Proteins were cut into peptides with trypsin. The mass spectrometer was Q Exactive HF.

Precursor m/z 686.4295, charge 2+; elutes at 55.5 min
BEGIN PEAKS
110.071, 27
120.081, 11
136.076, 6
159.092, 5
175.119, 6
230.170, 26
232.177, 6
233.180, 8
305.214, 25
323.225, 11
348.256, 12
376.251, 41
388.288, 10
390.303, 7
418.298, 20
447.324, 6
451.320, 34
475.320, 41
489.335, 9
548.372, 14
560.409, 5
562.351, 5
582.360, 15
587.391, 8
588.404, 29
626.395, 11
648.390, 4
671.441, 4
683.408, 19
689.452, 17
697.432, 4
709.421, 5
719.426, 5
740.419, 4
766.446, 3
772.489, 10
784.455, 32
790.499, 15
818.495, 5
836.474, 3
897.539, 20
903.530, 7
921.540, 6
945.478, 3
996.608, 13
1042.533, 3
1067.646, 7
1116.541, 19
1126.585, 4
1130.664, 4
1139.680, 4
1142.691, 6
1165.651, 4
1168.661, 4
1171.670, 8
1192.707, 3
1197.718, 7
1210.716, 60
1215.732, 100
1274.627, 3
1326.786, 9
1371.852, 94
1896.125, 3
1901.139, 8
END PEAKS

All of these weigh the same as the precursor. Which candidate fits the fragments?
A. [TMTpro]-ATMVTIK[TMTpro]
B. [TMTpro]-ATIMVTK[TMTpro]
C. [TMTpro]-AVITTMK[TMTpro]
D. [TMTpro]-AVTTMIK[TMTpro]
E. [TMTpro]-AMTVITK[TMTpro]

Option C.

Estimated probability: 99%
Peak labels:
prec+: 1371.85
b2+: 475.32
b1+: 376.25
y1+: 451.32
y4+: 784.46
b3+: 588.40
tag ion: 305.21
y5+: 897.54
y3+: 683.41
b4+: 689.45
y2+: 582.36
b5+: 790.50
y6+: 996.61
a1+: 348.26
b5-H2O+: 772.49
b6-H2O+: 903.53
b6+: 921.54
a2+: 447.32
a3+: 560.41
b4-H2O+: 671.44
y4-H2O+: 766.45